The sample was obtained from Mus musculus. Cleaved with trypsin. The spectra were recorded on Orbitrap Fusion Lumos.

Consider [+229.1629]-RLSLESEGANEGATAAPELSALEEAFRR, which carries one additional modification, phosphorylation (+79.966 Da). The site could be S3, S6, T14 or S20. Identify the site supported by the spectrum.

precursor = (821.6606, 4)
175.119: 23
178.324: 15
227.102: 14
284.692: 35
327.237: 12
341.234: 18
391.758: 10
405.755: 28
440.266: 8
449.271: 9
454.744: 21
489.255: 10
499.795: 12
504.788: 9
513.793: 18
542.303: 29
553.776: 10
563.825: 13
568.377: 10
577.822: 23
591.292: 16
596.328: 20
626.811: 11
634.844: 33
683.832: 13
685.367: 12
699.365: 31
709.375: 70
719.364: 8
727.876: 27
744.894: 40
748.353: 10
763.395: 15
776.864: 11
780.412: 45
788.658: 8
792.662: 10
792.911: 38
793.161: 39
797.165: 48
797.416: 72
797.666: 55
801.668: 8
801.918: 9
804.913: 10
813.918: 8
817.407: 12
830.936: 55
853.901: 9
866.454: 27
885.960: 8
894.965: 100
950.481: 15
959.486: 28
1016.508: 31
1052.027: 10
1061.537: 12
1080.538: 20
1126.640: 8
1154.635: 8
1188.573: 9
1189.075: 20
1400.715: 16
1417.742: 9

The modification lies on S3, hence [+229.1629]-RLS[+79.9663]LESEGANEGATAAPELSALEEAFRR. Judged by b(5)^2 at 454.744 and y(23)^2 at 1188.573, the fit is to S3 and not to S6. S3 fits y(15)^2 at 830.936, y(17)^2 at 894.965 and y(19)^2 at 1016.508; the alternative, T14, fails to. Ion(s) y(12)^2 at 709.375, y(15)^2 at 830.936 and y(17)^2 at 894.965: match for S3, no match for S20.

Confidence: confident
Labelled peaks:
175.119: y(1)
596.328: y(10)^2
1417.742: y(12)
709.375: y(12)^2
744.894: y(13)^2
780.412: y(14)^2
830.936: y(15)^2
866.454: y(16)^2
894.965: y(17)^2
959.486: y(18)^2
1016.508: y(19)^2
1052.027: y(20)^2
1080.538: y(21)^2
1188.573: y(23)^2
454.744: b(5)^2
591.292: b(8)^2
626.811: b(9)^2
683.832: b(10)^2
748.353: b(11)^2
776.864: b(12)^2
1061.537: y(9)-17
1400.715: y(12)-17
885.960: y(17)-18^2
950.481: y(18)-18^2
568.377: b(3)-98
284.692: b(3)-98^2
341.234: b(4)-98^2
405.755: b(5)-98^2
449.271: b(6)-98^2
489.255: b(6)-18^2
513.793: b(7)-98^2
553.776: b(7)-18^2
542.303: b(8)-98^2
1154.635: b(9)-98
577.822: b(9)-98^2
634.844: b(10)-98^2
699.365: b(11)-98^2
727.876: b(12)-98^2
763.395: b(13)-98^2
813.918: b(14)-98^2
853.901: b(14)-18^2
797.165: precursor-98^4
817.407: precursor-17^4
227.102: internal PE
797.416: precursor-98^4 isotope
797.666: precursor-98^4 2nd isotope
1189.075: y(23)^2 isotope